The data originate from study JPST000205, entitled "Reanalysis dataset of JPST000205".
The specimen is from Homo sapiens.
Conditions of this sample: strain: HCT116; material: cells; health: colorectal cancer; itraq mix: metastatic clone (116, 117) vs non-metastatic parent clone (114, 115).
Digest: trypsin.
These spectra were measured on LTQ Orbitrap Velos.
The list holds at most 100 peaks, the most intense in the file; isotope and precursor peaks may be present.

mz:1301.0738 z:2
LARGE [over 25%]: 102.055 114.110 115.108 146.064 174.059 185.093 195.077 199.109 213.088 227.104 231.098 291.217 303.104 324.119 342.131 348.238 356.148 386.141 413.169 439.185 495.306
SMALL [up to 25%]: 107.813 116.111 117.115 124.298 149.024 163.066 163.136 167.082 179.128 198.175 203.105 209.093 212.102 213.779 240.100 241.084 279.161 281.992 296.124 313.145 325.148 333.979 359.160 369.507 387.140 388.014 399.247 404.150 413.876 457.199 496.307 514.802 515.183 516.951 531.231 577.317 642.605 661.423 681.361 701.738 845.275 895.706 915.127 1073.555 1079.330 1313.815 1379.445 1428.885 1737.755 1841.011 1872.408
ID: (+42.01)-METEQPEETFPNTETNGEFGK(+144.10), probability 90%
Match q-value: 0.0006; Source protein: Heterogeneous nuclear ribonucleoprotein K (HNRNPK, P61978); Position in protein: 1-21; Order not shown by the fragments: E4-E18
Fragment annotation:
102.06 imm. E
114.11 reporter ion
115.11 reporter ion
116.11 reporter ion
117.12 reporter ion
146.06 a1+
174.06 b1+
291.22 y1+
303.10 b2+
348.24 y2+
356.15 int PEE
359.16 int TEQ
386.14 b3-H2O+
387.14 b3-H2O+ iso1
404.15 b3+
495.31 y3+
496.31 y3+ iso1
515.18 b4-H2O+